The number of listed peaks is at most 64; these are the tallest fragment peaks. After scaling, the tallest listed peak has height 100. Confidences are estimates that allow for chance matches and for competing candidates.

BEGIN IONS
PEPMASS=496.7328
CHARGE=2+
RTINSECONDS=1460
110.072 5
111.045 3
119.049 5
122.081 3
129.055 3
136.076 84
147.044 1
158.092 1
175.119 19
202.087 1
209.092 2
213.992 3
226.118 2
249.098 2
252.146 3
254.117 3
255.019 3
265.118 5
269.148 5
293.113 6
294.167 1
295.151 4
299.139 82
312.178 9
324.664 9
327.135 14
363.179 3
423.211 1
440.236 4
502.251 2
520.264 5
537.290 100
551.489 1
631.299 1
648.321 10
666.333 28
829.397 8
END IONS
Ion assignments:
- y1, 175.119
- y2, 312.178
- y3, 440.236
- y4, 537.290
- y4^2, 269.148
- y5, 666.333
- y6, 829.397
- b2, 327.135
- y1-NH3, 158.092
- y2-H2O, 294.167
- y2-NH3, 295.151
- y3-NH3, 423.211
- y4-NH3, 520.264
- y5-H2O, 648.321
- y5-H2O^2, 324.664
- a2, 299.139
- internal PQ, 226.118
- internal YE-CO, 265.118
- internal YE, 293.113
- internal PQH, 363.179
- immonium H, 110.072
- immonium Y, 136.076
Candidate peptides:
#1 YYEPQHR, very high
Modifications: none | Elemental formula: C45H61N13O13 | Theoretical neutral mass: 991.4512 Da | Source protein: Tumor necrosis factor receptor superfamily member 3 (LTBR, P36941) | Protein positions: 50-56 | Measured neutral mass: 991.451 Da

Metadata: Sample origin: Homo sapiens. Precursors were fragmented using HCD.